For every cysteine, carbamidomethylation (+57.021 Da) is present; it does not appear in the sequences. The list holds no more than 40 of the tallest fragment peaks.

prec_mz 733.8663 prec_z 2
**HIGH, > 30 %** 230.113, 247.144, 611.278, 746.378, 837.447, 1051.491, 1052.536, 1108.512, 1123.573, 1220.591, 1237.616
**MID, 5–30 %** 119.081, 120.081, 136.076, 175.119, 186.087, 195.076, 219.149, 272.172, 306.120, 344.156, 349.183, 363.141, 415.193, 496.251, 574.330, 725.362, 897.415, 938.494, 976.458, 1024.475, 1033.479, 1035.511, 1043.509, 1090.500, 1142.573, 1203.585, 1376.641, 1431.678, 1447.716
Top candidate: unidentified
Observed mass: 1465.718 Da

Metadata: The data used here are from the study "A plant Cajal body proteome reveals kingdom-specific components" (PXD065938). In terms of species, the sample is from Nicotiana benthamiana. Conditions of this sample: material: leaf nuclear fractions and isolated Cajal bodies; extract: fluorescence-activated sorted nuclei and particles, crosslink reversed; method: label-free, Orbitrap Exploris 480, top20 HCD; pooled peak list. Digestion enzyme: trypsin. These are deconvoluted peaks, so an ion of higher charge, the precursor included, can appear at its 1+ m/z.